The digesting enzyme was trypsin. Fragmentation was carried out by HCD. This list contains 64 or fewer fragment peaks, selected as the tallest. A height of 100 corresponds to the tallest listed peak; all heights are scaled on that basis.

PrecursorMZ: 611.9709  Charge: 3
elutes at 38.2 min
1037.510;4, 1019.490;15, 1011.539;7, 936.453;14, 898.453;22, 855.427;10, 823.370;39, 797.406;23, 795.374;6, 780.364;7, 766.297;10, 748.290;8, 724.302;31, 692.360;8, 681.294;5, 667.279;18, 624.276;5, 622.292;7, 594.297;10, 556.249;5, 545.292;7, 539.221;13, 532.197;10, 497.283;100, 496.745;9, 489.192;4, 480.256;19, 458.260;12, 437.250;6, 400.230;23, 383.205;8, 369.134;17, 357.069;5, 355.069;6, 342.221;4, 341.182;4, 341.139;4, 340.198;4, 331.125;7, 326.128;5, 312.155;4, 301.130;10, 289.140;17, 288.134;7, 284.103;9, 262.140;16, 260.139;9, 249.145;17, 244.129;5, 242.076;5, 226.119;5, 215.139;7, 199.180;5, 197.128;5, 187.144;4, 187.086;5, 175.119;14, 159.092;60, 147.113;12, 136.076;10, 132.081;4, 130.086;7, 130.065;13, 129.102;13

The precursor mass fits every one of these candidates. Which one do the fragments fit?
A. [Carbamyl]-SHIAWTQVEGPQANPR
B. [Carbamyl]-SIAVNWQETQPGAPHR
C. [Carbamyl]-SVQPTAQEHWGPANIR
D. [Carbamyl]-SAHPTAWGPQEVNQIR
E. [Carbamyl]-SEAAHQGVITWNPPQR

Choose E, [Carbamyl]-SEAAHQGVITWNPPQR. Matched b and y fragment ions: 1 for A, 3 for B, 1 for C, 1 for D and 14 for E.

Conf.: 0.99
Peak labels:
ion	m/z
y(1)	175.119
y(3)	400.230
y(4)	497.283
y(4)++	249.145
y(6)	797.406
y(7)	898.453
y(8)	1011.539
b(3)	331.125
b(5)	539.221
b(6)	667.279
b(7)	724.302
b(8)	823.370
b(9)	936.453
b(10)	1037.510
y(3)-NH3	383.205
y(4)-NH3	480.256
y(5)-NH3	594.297
b(2)-H2O	242.076
b(10)-H2O	1019.490
a(8)	795.374
internal-IT-CO	187.144
internal-IT-H2O	197.128
internal-IT	215.139
internal-PQ	226.119
internal-TW-CO	260.139
internal-TW	288.134
internal-WN	301.130
Imm-W	159.092